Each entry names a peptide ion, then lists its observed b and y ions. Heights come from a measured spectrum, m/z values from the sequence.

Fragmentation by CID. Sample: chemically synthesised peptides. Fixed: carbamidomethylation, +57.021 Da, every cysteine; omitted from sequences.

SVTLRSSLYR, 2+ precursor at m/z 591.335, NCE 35
175.119;23(y1) 187.108;16(b2) 279.174;1(b5++) 288.155;19(b3) 313.169;1(y5++)
338.182;15(y2) 366.206;1(b7++) 401.239;3(b4) 447.761;13(y7++) 451.266;5(y3)
498.285;17(y8++) 504.280;4(b9++) 538.298;30(y4) 547.819;8(y9++) 557.341;35(b5)
625.330;86(y5) 644.373;9(b6) 731.405;7(b7) 781.432;2(y6) 844.489;64(b8)
894.516;2(y7) 995.563;2(y8) 1007.552;100(b9)

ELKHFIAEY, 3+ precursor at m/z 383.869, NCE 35
182.081;46(y1) 186.118;1(b3++) 243.134;3(b2) 311.124;11(y2) 328.182;1(b5++)
382.161;1(y3) 384.724;1(b6++) 390.190;1(y6++) 420.242;2(b7++) 454.237;1(y7++)
484.764;100(b8++) 495.245;1(y4) 508.288;1(b4) 642.313;1(y5) 655.356;2(b5)
768.440;1(b6) 779.372;1(y6) 839.477;1(b7)

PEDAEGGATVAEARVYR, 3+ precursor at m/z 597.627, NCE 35
175.119;1(y1) 227.103;6(b2) 297.180;1(y4++) 332.698;4(y5++) 338.182;1(y2)
342.130;9(b3) 397.219;1(y6++) 413.167;4(b4) 432.738;1(y7++) 437.251;1(y3)
482.272;1(y8++) 532.796;2(y9++) 542.209;5(b5) 568.315;1(y10++) 625.336;25(y12++)
656.252;1(b7) 664.389;1(y5) 677.815;1(b14++) 689.857;15(y13++) 725.376;27(y14++)
727.289;1(b8) 727.350;1(b15++) 782.889;100(y15++) 793.432;1(y6) 808.881;1(b16++)
828.337;1(b9) 847.411;31(y16++) 864.469;1(y7) 927.405;1(b10) 963.537;1(y8)
998.443;1(b11) 1064.585;1(y9) 1127.485;1(b12) 1192.643;1(y11) 1453.692;1(b15)